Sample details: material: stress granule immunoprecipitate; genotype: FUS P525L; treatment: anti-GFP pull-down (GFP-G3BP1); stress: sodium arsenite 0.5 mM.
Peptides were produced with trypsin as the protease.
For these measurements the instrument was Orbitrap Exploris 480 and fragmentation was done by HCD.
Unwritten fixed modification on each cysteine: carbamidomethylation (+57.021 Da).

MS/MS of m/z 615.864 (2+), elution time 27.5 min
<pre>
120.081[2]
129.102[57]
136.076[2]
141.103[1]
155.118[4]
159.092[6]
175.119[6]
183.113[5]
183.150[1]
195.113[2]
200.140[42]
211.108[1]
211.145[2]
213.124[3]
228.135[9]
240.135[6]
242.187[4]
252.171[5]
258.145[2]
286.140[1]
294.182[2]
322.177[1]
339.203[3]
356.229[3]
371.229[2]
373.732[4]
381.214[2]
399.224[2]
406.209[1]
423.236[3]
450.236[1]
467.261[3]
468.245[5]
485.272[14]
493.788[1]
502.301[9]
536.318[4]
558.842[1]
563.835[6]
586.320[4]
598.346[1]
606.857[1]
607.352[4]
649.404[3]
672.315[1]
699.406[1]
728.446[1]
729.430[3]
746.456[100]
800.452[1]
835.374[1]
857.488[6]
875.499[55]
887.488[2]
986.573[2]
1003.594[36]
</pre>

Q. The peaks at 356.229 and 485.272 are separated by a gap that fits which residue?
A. They sit 129.043 apart, and that matches glutamate (E) (residue mass 129.043).

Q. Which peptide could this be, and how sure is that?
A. NLKEPLLTFR
Probability: 99%

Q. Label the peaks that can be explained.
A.
120.081  immonium F
175.119  y1
183.150  PL-CO internal
200.140  a2
211.108  b2-NH3
211.145  PL internal
228.135  b2
240.135  KE-H2O internal
242.187  LK internal
258.145  KE internal
339.203  b3-NH3
356.229  b3
371.229  LKE internal
373.732  y6^2+
406.209  y3-NH3
423.236  y3
467.261  b4-H2O
468.245  b4-NH3
485.272  b4
493.788  y8-NH3^2+
502.301  y8^2+
536.318  y4
558.842  y9^2+
606.857  parent-H2O^2+
607.352  parent-NH3^2+
649.404  y5
728.446  y6-H2O
729.430  y6-NH3
746.456  y6
857.488  y7-H2O
875.499  y7
986.573  y8-NH3
1003.594  y8

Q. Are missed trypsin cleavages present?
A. Yes, 1; the enzyme did not cut after K3.

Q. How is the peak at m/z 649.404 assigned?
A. Peak at m/z 649.404, assigned y5: the last 5 residues (LLTFR), charge 1+.

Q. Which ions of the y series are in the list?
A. y1, y3, y4, y5, y6, y7, y8 and y9.

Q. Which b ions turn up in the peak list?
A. b2, b3 and b4.